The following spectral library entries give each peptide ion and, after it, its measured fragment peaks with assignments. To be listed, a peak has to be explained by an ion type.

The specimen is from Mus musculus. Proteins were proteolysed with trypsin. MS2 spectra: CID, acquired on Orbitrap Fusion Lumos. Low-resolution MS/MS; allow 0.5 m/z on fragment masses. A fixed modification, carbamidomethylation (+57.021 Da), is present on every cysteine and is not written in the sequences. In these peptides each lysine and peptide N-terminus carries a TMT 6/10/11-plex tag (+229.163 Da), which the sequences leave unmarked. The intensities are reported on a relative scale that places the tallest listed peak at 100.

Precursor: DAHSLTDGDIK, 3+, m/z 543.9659
320.8 30 <b4(2+)>, 368.3 20 <b5-18(2+)>, 376.3 70 <y1>
418.9 35 <b6-18(2+)>, 427.9 28 <b6(2+)>, 430.2 19 <y6-18(2+)>
476.4 19 <b7-18(2+)>, 485.4 79 <b7(2+)>, 489.4 34 <y2>
513.9 26 <b8(2+)>, 538.0 33 <prec-18(3+)>, 562.4 18 <b9-18(2+)>
571.4 100 <b9(2+)>, 604.5 19 <y3>, 627.8 27 <b10(2+)>
661.4 43 <y4>, 776.5 29 <y5>, 877.5 30 <y6>
Match confidence: 99%

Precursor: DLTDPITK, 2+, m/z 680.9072
345.2 15 <b1>, 376.3 18 <y1>, 430.3 4 <a2>
458.3 13 <b2>, 477.3 24 <y2>, 559.5 16 <b3>
590.4 4 <y3>, 656.4 7 <b4-18>, 671.9 8 <prec-18(2+)>
674.4 100 <b4>, 675.4 9 <b4 13C>, 687.4 96 <y4>
688.4 17 <y4 13C>, 802.5 10 <y5>, 884.6 6 <b6>
903.5 11 <y6>, 985.6 4 <b7>, 1016.6 9 <y7>
Match confidence: 99%

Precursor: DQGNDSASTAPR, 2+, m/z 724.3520
255.1 9 <y2-17>, 272.2 5 <y2>, 345.2 28 <b1>
473.3 10 <b2>, 644.3 8 <b4>, 689.4 100 <y7>
690.4 9 <y7 13C>, 715.6 43 <prec-18(2+)>, 759.3 94 <b5>
760.3 9 <b5 13C>, 804.4 6 <y8>, 828.3 5 <b6-18>
846.4 8 <b6>, 917.4 11 <b7>, 975.4 15 <y10>
986.4 4 <b8-18>, 1004.5 6 <b8>, 1085.5 5 <y11-18>
1086.5 17 <y11-17>, 1103.5 25 <y11>, 1104.4 6 <y11 13C>
1105.5 9 <b9>, 1158.5 10 <b10-18>, 1176.5 24 <b10>
1273.6 5 <b11>
Match confidence: 99%

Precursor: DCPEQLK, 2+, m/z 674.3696
345.2 51 <b1>, 376.3 52 <y1>, 477.2 31 <a2>
489.3 70 <y2>, 505.3 51 <b2>, 617.4 45 <y3>
618.5 16 <y3 13C>, 665.6 78 <prec-18(2+)>, 731.3 42 <b4>
843.5 100 <y5>, 859.4 28 <b5>, 972.5 34 <b6>
1003.6 82 <y6>
Match confidence: 98%